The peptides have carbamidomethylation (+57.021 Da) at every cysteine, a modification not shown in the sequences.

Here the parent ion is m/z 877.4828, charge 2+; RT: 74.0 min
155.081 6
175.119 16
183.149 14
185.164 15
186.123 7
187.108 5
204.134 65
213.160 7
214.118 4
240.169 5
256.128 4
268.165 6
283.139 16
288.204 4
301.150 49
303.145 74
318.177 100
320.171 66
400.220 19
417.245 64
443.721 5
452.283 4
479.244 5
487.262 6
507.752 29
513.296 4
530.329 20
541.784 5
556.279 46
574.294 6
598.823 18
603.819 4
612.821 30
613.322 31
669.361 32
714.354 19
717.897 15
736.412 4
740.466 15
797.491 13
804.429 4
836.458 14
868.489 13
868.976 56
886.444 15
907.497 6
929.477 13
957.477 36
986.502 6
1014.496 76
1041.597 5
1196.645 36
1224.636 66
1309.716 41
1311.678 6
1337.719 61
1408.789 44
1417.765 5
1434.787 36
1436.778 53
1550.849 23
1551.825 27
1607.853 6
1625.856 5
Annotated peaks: 155.081 -> internal GP, 185.164 -> internal LV-CO, 186.123 -> y2-H2O, 187.108 -> y2-NH3, 204.134 -> y2, 213.160 -> internal LV, 214.118 -> internal VN, 268.165 -> internal GPL, 301.150 -> y3-NH3, 303.145 -> b2-NH3, 318.177 -> y3, 320.171 -> b2, 400.220 -> y4-NH3, 417.245 -> y4, 443.721 -> b8++, 479.244 -> b9++, 507.752 -> b10++, 513.296 -> y5-NH3, 530.329 -> y5, 556.279 -> b11++, 603.819 -> b12-H2O++, 612.821 -> b12++, 613.322 -> b12++ iso1, 669.361 -> b13++, 714.354 -> b6, 717.897 -> y15++, 740.466 -> y7, 797.491 -> y8, 804.429 -> b16++, 868.976 -> prec-NH3++, 886.444 -> b8, 929.477 -> a9, 957.477 -> b9, 986.502 -> a10, 1014.496 -> b10, 1196.645 -> a12, 1224.636 -> b12, 1309.716 -> a13, 1337.719 -> b13, 1408.789 -> a14, 1417.765 -> y15-NH3, 1434.787 -> y15, 1436.778 -> b14, 1607.853 -> b16
Putative IDs:
- YRPPAETAAGPLLVNGK (very strong, 99%)
Elemental formula: C79H128N22O23
Matched intensity: 87%
Bonds covered: 11 of 16
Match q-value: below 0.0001
Measured neutral mass: 1752.951 Da

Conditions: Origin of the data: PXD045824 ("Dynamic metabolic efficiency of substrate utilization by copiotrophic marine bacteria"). The study's record names Alteromonas macleodii and Ruegeria pomeroyi DSS-3. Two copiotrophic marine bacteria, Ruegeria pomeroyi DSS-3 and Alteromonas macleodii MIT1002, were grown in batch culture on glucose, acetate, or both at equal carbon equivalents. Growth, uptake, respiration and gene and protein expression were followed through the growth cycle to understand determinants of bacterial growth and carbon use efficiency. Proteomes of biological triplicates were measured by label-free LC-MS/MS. Sample details: strain: DSS-3; material: cells; medium: acetate. Digest: trypsin. Mass spectrometer: Orbitrap Fusion.